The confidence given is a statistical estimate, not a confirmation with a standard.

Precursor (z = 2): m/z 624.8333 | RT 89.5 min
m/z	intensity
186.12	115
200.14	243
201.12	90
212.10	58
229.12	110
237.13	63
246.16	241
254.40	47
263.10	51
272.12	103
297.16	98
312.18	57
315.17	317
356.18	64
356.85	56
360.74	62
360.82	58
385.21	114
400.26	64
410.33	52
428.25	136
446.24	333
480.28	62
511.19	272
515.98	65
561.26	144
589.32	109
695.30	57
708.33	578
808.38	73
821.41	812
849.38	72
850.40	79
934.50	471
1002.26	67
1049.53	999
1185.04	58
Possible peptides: {"AKDILFDAEAR": 0.99}
PTMs: none; Molecular formula: C55H89N15O18; Protein's organism: Chlorobaculum tepidum; Order not shown by the fragments: A8-E9, A10-R11
Assignments: {"200.14": "b2", "201.12": "int DI-CO", "229.12": "int DI", "246.16": "y2", "263.10": "int FD", "272.12": "int AEA", "297.16": "b3-H2O", "315.17": "b3", "400.26": "a4", "428.25": "b4", "446.24": "y4", "561.26": "y5", "589.32": "y10++", "708.33": "y6", "821.41": "y7", "934.50": "y8", "1049.53": "y9"}

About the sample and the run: Organism(s): Chlorobaculum tepidum TLS. Sample conditions: material: whole cell lysate; time: 40 hours post incubation. The proteins underwent trypsin digestion. Fragmentation: HCD.